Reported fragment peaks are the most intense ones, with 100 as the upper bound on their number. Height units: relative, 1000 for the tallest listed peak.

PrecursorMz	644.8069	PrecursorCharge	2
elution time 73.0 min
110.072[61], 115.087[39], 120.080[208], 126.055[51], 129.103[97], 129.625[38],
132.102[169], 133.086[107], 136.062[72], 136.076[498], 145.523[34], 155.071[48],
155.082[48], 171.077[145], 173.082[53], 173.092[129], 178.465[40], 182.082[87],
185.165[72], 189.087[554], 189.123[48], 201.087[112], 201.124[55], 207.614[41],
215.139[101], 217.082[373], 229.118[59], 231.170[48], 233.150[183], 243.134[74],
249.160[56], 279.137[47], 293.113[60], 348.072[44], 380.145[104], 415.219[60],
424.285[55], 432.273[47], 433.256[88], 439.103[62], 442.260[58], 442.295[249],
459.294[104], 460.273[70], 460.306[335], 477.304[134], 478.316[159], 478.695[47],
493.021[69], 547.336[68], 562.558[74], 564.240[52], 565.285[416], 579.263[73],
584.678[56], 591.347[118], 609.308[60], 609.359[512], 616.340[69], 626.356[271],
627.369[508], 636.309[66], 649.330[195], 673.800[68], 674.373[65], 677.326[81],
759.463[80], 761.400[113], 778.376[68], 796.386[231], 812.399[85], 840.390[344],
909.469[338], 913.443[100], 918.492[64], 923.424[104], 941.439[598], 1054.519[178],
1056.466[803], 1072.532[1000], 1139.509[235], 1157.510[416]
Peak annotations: y8 (1072.53), b8 (1056.47), b7 (941.44), a2 (189.09), immonium Y (136.08), b9 (1157.51), b2 (217.08), y7 (909.47), b9-H2O (1139.51), y6 (796.39), b5 (649.33), y2 (233.15), y8-H2O (1054.52), y1 (132.10), b7-H2O (923.42), b3 (380.15), y2-H2O (215.14), a7 (913.44), YLR internal (433.26), b6 (812.40), b9^2+ (579.26), y6-H2O (778.38), EY internal (293.11), RYED internal (564.24)
Plausible peptides:
1) SEYLRYEDTL [99%]
PTMs: none; Elemental formula: C57H85N13O21; Theoretical neutral mass: 1287.5983 Da; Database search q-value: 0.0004; Protein match: Thioredoxin-interacting protein (TXNIP, Q9H3M7); Position in protein: 67-76; Organism: Homo sapiens; Precursor neutral mass: 1287.599 Da

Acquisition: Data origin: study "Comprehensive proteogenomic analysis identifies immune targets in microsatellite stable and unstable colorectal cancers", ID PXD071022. The sample was sourced from Homo sapiens. Recorded for this sample: material: primary tumor tissue (colon); clinical group: colorectal adenocarcinoma; extract: HLA class I peptides (W6/32 immunoprecipitation). No protease digestion was performed before the peptides were measured. Acquired on Orbitrap Ascend.